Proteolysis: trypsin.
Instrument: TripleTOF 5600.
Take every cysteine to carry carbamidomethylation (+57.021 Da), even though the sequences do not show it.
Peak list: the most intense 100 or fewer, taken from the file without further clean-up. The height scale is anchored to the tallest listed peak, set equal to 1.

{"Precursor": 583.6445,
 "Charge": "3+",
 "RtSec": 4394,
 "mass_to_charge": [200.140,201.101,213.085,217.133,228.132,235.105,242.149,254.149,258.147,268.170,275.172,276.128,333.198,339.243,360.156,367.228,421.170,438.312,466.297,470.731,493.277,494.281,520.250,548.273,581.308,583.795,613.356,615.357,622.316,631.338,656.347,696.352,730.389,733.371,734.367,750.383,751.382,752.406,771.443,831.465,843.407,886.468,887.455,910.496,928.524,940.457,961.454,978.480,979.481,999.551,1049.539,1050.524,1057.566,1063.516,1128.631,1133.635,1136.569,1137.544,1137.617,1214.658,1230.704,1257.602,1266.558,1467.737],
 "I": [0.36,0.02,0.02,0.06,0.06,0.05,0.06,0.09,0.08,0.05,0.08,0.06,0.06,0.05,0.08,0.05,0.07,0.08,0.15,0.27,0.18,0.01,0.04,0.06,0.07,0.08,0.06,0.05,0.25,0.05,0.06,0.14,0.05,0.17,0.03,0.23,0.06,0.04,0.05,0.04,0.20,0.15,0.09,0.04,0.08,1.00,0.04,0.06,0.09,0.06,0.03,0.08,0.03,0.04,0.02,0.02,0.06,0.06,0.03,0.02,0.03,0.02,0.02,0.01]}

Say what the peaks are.
mz,ion
275.17,y2 +QK
493.28,y4 +AF
622.32,y5 +E
750.38,y6 +Q
978.48,y8 +DI
1049.54,y9 +A
1136.57,y10 +S
268.17,b3 +LGP
367.23,b4 +V
466.30,b5 +V
771.44,b8 +FSA
886.47,b9 +D
999.55,b10 +I
258.15,y2-NH3
961.45,y8-NH3
254.15,int. GPV
421.17,int. FSAD
494.28,y4 M+1
751.38,y6 M+1

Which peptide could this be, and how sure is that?
1) LGPVVFSADIQEAFQK [0.99]

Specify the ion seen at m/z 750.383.
That peak, m/z 750.383, is y6: the last 6 residues (QEAFQK), charge 1+.

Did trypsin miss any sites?
No, none.